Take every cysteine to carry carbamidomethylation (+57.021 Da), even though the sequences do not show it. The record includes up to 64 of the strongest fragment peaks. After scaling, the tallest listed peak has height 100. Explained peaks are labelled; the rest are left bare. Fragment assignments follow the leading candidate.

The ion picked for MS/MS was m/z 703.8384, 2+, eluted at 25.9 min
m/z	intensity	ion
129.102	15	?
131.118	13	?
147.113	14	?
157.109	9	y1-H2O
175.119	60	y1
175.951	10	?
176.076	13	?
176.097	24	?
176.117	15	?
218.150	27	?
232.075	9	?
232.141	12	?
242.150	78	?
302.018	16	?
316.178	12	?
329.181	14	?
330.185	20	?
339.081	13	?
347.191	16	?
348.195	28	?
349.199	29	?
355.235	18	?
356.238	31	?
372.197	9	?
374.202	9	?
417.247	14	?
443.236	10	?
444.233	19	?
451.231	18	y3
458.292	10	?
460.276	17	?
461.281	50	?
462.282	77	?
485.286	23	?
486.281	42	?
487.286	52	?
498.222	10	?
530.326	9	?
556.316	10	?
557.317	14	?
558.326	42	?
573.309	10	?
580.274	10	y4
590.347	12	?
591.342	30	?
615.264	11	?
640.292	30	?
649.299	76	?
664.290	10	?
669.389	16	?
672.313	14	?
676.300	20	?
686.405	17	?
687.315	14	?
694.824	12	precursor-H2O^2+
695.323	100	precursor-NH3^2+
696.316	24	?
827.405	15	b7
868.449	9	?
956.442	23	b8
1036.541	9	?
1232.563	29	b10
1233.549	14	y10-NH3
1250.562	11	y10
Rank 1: REVQQGEEFER
P(correct): 55%
Neutral mass: 1405.662 Da

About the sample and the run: The material is from Homo sapiens. The sample: run type: pooled QC; method: Q Exactive HF-X, label-free data-dependent acquisition, unfractionated. Digested with trypsin. Fragmentation technique: HCD.